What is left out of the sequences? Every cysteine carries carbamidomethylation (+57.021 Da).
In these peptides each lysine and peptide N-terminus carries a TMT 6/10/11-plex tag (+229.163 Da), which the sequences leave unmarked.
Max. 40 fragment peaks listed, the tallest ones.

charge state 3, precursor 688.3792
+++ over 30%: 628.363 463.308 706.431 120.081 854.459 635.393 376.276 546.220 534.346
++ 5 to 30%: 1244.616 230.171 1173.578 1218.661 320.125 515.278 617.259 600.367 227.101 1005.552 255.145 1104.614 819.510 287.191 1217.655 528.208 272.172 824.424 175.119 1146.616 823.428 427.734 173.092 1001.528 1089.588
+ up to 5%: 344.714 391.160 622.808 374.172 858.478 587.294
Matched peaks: 376.276: y(1)+ | 463.308: y(2)+ | 534.346: y(3)+ | 635.393: y(4)+ | 706.431: y(5)+ | 819.510: y(6)+ | 515.278: b(3)+ | 628.363: b(4)+ | 854.459: b(6)+ | 1001.528: b(7)+ | 1173.578: b(9)+ | 1244.616: b(10)+ | 344.714: y(5)-H2O++ | 600.367: a(4)+ | 173.092: internal-AT | 227.101: internal-PE | 320.125: internal-FGD | 374.172: internal-PEF | 391.160: internal-FGDA | 546.220: internal-PEFGD | 617.259: internal-PEFGDA | 120.081: F immonium | 230.171: tag ion
Leading candidate: NGNLPEFGDAIATASK (99%)
Elemental formula: C85[13C]8H149N21[15N]2O29
Monoisotopic mass: 2062.1101 Da
Intensity explained: 84%
Bond coverage: 11 of 15
Measured neutral mass: 2062.116 Da
Stretches of unproven order: N1-N3, P5-E6, G8-D9

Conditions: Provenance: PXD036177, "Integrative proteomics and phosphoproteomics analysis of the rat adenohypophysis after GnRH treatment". Sampled organism(s): Rattus norvegicus. Conditions of this sample: material: adenohypophysis; multiplexed conditions: negative control and GnRH (gonadorelin) treated. The peptides result from digestion with trypsin. Peptides were fragmented with HCD and the spectra were recorded on Q Exactive HF.